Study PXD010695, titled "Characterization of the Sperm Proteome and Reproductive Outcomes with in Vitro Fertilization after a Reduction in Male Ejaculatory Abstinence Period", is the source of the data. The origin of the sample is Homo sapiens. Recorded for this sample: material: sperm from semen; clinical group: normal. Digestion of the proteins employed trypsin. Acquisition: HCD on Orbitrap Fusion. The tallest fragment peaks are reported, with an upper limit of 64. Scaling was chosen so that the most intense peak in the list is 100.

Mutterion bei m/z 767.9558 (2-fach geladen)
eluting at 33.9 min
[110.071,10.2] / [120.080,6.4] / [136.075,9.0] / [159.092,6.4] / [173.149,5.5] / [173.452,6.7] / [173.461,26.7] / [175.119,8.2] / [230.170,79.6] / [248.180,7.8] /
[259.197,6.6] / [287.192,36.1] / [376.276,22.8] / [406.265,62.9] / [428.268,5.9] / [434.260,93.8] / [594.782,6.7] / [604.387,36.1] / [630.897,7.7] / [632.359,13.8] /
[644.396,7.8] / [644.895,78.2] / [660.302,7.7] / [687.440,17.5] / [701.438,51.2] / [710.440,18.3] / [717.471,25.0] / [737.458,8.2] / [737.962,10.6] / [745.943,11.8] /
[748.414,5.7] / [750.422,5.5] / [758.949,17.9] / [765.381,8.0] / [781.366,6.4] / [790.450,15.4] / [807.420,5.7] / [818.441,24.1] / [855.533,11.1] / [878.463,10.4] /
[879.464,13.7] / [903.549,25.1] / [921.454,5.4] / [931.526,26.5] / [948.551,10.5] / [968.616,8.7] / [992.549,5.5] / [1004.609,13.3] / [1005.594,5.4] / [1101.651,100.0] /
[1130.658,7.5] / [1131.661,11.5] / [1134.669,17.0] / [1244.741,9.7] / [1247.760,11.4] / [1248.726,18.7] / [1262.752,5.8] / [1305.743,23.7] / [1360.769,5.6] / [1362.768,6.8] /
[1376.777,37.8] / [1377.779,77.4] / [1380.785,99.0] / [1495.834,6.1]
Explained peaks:
604.387,y3 +K[TMT6plex]LD
717.471,y4 +L
903.549,y5 +W
1101.651,y7 +PT
1248.726,y8 +F
287.192,b1 +[TMT6plex]-G
434.260,b2 +F
632.359,b4 +PT
818.441,b5 +W
931.526,b6 +L
644.895,b7^2+ +K[TMT6plex]
701.438,b8^2+ +L
259.197,a1
406.265,a2
790.450,a5
758.949,prec-H2O^2+
855.533,PTWLK[TMT6plex] internal
968.616,PTWLK[TMT6plex]L internal
120.080,imm(F)
159.092,imm(W)
230.170,tag ion
Possible peptides: {"[TMT6plex]-GFPTWLK[TMT6plex]LD": 0.99}
Chemical formula: C69[13C]8H117N13[15N]2O17; Error: +0.6 ppm; Share of listed intensity explained: 55%; Backbone bonds with an ion: 7 of 8; Protein match: Ezrin (EZR, P15311); Protein positions: 54-62; Taxon: Homo sapiens; Neutral mass: 1533.897 Da; Order not shown by the fragments: P3-T4